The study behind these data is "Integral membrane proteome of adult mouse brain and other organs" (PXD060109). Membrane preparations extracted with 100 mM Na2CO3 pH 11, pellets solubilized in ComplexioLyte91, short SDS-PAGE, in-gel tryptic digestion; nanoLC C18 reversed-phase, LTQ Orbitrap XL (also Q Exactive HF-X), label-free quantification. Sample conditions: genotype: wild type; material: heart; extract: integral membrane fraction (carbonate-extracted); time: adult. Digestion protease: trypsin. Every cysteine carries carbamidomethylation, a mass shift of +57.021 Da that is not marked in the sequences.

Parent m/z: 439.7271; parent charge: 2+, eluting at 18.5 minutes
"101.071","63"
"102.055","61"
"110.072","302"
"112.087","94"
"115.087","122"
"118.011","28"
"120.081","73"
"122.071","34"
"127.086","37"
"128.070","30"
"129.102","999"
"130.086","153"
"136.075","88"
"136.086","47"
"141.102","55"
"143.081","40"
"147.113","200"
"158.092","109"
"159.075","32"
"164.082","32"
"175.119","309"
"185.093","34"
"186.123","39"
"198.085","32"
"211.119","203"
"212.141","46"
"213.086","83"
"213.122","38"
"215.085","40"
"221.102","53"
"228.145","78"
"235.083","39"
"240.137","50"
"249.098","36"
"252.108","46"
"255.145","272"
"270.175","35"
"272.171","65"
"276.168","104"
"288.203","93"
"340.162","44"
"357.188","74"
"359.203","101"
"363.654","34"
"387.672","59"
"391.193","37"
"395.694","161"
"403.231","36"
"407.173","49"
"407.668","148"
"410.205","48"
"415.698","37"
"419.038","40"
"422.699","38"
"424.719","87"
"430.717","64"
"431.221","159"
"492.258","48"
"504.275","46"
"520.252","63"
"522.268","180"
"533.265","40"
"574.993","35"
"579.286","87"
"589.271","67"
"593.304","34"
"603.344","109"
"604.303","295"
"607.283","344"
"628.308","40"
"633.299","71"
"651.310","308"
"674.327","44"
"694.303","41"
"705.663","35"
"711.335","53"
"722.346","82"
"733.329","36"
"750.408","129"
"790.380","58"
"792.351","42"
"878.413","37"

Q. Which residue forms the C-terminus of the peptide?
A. R, that is, arginine.

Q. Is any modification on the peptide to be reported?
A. No, none to report.

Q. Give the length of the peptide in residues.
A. It contains 7 residues.

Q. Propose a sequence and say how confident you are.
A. AREYSPR
Reliability: secure

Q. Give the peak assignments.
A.
175.12 → y1
272.17 → y2
359.20 → y3
522.27 → y4
651.31 → y5
228.15 → b2
357.19 → b3
520.25 → b4
607.28 → b5
158.09 → y1-NH3
255.15 → y2-NH3
633.30 → y5-H2O
790.38 → y6-NH3
395.69 → y6-NH3++
211.12 → b2-NH3
340.16 → b3-NH3
589.27 → b5-H2O
492.26 → a4
579.29 → a5
430.72 → precursor-H2O++
102.06 → imm(E)
112.09 → imm(R-NH3)
136.08 → imm(Y)

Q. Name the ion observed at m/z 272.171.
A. m/z 272.171 is due to y2, that is, the last 2 residues (PR), charge 1+.